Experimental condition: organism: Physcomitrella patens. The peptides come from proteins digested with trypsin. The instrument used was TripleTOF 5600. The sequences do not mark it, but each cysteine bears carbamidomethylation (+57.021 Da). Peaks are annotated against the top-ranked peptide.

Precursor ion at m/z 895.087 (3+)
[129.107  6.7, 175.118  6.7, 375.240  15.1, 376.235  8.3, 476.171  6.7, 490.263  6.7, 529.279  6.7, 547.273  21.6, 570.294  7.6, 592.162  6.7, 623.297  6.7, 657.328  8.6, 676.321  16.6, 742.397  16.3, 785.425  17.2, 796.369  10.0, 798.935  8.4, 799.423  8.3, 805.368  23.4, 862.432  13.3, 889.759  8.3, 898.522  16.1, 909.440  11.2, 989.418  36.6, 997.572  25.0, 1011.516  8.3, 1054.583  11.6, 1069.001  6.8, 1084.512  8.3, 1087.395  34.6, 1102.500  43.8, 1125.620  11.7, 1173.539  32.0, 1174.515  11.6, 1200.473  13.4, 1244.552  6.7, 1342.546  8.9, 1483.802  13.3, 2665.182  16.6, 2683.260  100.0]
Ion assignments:
y1 +R: 175.118
y3 +TV: 375.240
y4 +D: 490.263
y5 +G: 547.273
y6 +E: 676.321
y7 +E: 805.368
y9 +S(+79.97)D: 1087.395
y10 +I: 1200.473
y12 +AA: 1342.546
b8: 785.425
b10 +LV: 997.572
b11 +G: 1054.583
b12 +A: 1125.620
b16: 1483.802
b16++: 742.397
b17++ +I: 798.935
b21++: 1069.001
y5-H2O: 529.279
y9-H3PO4: 989.418
y10-H3PO4: 1102.500
y11-H3PO4: 1173.539
y12-H3PO4: 1244.552
parent-H3PO4+++: 862.432
parent: 2683.260
Candidate sequences:
  KSPTSQGVLVGASEAAIS(+79.97)DEEGDTVR: 99%
Share of listed intensity explained: 77%
Measured neutral mass: 2682.239 Da
Order taken from the database: K1-V8, L9-V10, S13-E14, S18-D19, T24-V25